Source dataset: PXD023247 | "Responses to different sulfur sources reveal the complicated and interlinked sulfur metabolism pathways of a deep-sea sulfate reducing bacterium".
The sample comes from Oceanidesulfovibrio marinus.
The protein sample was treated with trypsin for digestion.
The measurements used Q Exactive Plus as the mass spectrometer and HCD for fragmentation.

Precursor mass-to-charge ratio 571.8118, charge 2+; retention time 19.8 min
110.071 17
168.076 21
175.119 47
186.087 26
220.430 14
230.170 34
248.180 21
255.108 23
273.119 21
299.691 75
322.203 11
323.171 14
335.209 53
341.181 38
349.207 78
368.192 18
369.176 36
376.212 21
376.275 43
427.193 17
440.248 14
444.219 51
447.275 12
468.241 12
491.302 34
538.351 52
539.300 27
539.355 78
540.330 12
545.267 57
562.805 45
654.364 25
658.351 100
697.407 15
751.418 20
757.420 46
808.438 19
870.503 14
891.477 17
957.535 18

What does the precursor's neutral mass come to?
Taking the proton mass 1.00728 off the m/z and then multiplying by 2 gives 1141.609 Da.

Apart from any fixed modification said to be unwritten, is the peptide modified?
No, none to report.

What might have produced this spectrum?
QGSLVITPGDR
Probability: 99%

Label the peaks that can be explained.
y6 = 658.351, y5 = 545.267, y4 = 444.219, y1 = 175.119, y7 = 757.420, parent-H2O++ = 562.805, b4-NH3 = 369.176, b2 = 186.087, b3-H2O = 255.108, b3 = 273.119, b2-H2O = 168.076, y9 = 957.535, b4-H2O = 368.192, y4-NH3 = 427.193, y8 = 870.503, b5-NH3 = 468.241

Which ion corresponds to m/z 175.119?
m/z 175.119 is due to y1, that is, the last residue (R), charge 1+.